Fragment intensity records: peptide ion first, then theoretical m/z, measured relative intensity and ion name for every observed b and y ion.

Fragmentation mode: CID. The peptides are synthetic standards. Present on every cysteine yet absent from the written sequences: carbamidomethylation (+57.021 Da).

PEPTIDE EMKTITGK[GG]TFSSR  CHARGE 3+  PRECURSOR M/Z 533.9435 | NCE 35
175.119(3) y1
245.620(2) b4^2+
248.629(3) y4^2+
261.090(3) b2
262.151(11) y2
299.153(7) y5^2+
349.183(45) y3
352.686(1) b6^2+
381.197(1) b7^2+
389.185(2) b3
420.222(23) y6^2+
448.733(45) y7^2+
490.233(92) b4
496.251(98) y4
499.257(52) y8^2+
502.266(28) b8^2+
552.790(4) b9^2+
555.799(7) y9^2+
597.299(100) y5
603.317(10) b5
606.323(22) y10^2+
626.324(9) b10^2+
669.840(11) b11^2+
670.370(25) y11^2+
704.365(5) b6
713.356(3) b12^2+
735.890(3) y12^2+
761.386(4) b7
839.437(1) y6
896.458(5) y7

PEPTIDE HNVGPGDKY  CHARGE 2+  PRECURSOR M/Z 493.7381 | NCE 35
182.081(12) y1
252.109(43) b2
253.130(5) b5^2+
310.176(21) y2
351.178(25) b3
368.187(2) y7^2+
403.201(7) b8^2+
408.199(31) b4
425.203(4) y3
482.225(6) y4
505.252(3) b5
562.273(23) b6
579.277(18) y5
636.299(36) y6
677.300(100) b7
735.367(47) y7
805.395(29) b8
849.410(50) y8

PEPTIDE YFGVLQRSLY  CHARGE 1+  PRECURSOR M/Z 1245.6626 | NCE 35
368.160(3) b3
467.229(5) b4
538.298(6) y4
580.313(6) b5
666.357(5) y5
708.372(6) b6
779.441(5) y6
864.473(53) b7
878.509(3) y7
935.531(14) y8
951.505(27) b8
1064.589(36) b9
1082.599(100) y9

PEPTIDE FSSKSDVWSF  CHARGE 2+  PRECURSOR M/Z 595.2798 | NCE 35
235.108(35) b2
253.118(59) y2
322.140(7) b3
439.198(42) y3
450.235(3) b4
469.224(14) b8^2+
478.230(7) y8^2+
512.740(100) b9^2+
521.746(9) y9^2+
537.267(13) b5
538.266(8) y4
652.294(6) b6
653.293(9) y5
751.362(57) b7
868.420(18) y7
937.441(100) b8
955.452(96) y8
1024.473(53) b9
1042.484(4) y9

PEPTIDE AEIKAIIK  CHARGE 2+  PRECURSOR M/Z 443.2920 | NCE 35
147.113(14) y1
201.087(29) b2
260.197(11) y2
314.171(4) b3
343.252(100) y6^2+
373.281(4) y3
407.773(10) y7^2+
513.303(4) b5
572.413(35) y5
626.387(21) b6
685.497(66) y6
739.471(34) b7

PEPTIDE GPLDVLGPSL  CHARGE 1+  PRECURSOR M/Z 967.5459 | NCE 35
316.187(24) y3
373.208(22) y4
383.193(44) b4
482.261(28) b5
486.292(93) y5
585.361(25) y6
595.345(99) b6
652.366(100) b7
700.388(14) y7
749.419(11) b8
813.472(3) y8
836.451(65) b9
910.524(2) y9